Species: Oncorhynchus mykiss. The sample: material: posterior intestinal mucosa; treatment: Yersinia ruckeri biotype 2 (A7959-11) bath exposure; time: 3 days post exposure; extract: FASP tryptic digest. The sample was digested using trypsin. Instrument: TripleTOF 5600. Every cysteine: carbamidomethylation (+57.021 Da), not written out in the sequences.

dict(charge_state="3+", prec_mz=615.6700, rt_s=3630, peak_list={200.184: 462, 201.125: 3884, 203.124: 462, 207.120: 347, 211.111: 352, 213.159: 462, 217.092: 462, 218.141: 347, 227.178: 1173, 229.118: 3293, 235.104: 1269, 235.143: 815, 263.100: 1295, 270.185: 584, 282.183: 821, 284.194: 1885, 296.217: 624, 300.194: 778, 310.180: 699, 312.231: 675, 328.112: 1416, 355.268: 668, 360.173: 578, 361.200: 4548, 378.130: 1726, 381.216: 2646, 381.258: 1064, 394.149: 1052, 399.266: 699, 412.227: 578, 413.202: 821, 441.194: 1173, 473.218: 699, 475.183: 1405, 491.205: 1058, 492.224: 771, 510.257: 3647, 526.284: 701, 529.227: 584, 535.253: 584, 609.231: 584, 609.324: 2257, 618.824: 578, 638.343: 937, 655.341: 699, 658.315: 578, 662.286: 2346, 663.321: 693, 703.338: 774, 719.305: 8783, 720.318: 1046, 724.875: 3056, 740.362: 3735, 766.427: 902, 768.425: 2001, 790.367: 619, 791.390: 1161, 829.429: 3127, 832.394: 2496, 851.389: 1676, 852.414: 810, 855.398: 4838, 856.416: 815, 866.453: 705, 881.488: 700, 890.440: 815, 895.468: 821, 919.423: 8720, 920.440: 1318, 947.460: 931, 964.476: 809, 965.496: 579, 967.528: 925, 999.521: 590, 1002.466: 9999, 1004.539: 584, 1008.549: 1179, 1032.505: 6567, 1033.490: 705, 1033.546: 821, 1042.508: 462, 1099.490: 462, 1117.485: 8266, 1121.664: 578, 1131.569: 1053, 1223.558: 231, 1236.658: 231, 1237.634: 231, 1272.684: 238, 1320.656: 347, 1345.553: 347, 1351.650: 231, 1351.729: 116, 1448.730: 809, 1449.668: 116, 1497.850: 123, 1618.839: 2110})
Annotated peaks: [(310.180, "y2"), (766.427, "y6"), (895.468, "y7"), (1008.549, "y8"), (1236.658, "y10"), (618.824, "y10++"), (1448.730, "y12"), (724.875, "y12++"), (1618.839, "y14"), (866.453, "y15++"), (227.178, "b2"), (284.194, "b3"), (768.425, "b14++")]
Best match: LLGIPDDIIEKGRDYK, probability 0.90
Modifications: none
Molecular formula: C83H137N21O26
Matched intensity: 11%
Bond coverage: 9 of 15
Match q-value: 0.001
Neutral mass: 1843.988 Da
Residues whose order the peaks leave open: P5-D6, D7-I8, K11-D14, Y15-K16